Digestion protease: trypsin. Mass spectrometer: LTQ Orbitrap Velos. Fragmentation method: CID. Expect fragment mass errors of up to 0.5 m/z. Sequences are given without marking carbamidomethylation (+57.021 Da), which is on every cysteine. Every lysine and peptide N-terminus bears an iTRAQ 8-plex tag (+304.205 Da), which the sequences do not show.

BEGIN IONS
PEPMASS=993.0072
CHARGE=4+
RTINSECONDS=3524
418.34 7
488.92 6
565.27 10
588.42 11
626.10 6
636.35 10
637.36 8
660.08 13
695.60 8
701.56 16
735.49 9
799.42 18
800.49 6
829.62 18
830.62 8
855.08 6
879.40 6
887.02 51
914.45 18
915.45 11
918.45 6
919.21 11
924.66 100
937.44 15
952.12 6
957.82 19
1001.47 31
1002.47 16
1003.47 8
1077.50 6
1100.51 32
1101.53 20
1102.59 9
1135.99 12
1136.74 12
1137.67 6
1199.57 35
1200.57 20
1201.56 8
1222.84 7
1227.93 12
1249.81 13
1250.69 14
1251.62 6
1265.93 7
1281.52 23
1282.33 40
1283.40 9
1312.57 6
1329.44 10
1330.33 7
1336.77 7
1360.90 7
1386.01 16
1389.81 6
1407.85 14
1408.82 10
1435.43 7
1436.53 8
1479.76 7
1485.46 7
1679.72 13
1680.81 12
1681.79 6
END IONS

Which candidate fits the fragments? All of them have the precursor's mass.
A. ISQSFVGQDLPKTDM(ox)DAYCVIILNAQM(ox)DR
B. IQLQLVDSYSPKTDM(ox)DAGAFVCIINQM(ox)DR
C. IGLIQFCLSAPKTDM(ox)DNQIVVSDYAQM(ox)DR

C = IGLIQFCLSAPKTDM(ox)DNQIVVSDYAQM(ox)DR. How many b and y ions match? 6 for A, 8 for B and 23 for C.

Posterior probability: 99%
Peak assignments:
418.34: b1
488.92: b6++
565.27: y4
588.42: b3
636.35: y5
701.56: b4
799.42: y6
800.49: y6 isotope
829.62: b5
830.62: b5 isotope
855.08: y19+++
914.45: y7
915.45: y7 isotope
1001.47: y8
1002.47: y8 isotope
1077.50: b14++
1100.51: y9
1101.53: y9 isotope
1136.74: b7
1137.67: b7 isotope
1199.57: y10
1200.57: y10 isotope
1249.81: b8
1281.52: y19++
1312.57: y11
1329.44: b18++
1336.77: b9
1360.90: y21++
1386.01: b19++
1389.81: b10-H2O
1407.85: b10
1408.82: b10 isotope
1435.43: b20++